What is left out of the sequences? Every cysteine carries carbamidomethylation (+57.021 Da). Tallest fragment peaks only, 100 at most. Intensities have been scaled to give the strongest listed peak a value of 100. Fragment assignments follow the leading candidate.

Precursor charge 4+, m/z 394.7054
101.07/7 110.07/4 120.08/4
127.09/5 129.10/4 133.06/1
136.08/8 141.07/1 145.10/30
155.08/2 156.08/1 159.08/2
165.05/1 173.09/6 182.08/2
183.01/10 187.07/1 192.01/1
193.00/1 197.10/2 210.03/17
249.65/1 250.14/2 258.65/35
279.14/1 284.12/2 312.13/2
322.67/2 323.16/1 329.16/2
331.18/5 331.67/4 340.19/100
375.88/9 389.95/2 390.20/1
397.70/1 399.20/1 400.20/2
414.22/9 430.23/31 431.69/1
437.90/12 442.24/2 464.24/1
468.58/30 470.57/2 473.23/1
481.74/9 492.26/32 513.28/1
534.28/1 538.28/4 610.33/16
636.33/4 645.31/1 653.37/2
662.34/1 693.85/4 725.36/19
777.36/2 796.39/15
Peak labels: 182.08 y1; 340.19 y5²⁺; 397.70 y6²⁺; 481.74 y8²⁺; 538.28 y9²⁺; 430.23 y11³⁺; 468.58 y12³⁺; 492.26 y13³⁺; 173.09 b2; 534.28 y4-NH3; 662.34 y5-NH3; 331.67 y5-NH3²⁺; 777.36 y6-NH3; 473.23 y8-NH3²⁺; 636.33 y11-NH3²⁺; 693.85 y12-NH3²⁺; 155.08 b2-H2O; 145.10 a2; 390.20 prec-H2O⁴⁺; 159.08 internal AD-CO; 187.07 internal AD; 284.12 internal PAD; 329.16 internal DGR; 442.24 internal DGRL; 101.07 imm(Q); 136.08 imm(Y)
Proposed sequence: TADGRLPADQRRGY
Assignment confidence: 0.99
Formula: C65H106N24O22
Mass error: +0.7 ppm
Matched intensity: 60%
Bonds covered: 8 of 13
Source protein: Mitochondrial 2-oxoglutarate/malate carrier protein (SLC25A11, Q02978)
Residues: 148-161
Species: Homo sapiens
Precursor neutral mass: 1574.792 Da

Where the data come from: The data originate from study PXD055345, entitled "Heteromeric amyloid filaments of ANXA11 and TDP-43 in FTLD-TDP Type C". This one is from Homo sapiens. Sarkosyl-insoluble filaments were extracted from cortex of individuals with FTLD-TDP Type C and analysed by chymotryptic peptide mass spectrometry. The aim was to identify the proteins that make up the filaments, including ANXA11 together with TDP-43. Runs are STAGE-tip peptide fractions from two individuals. Recorded for this sample: material: prefrontal cortex, sarkosyl-insoluble filament extract; clinical group: FTLD-TDP type C; extract: sarkosyl-insoluble, chymotrypsin digest; fraction: 1. Proteins were digested with chymotrypsin. Spectra were recorded on Q Exactive Plus using HCD fragmentation.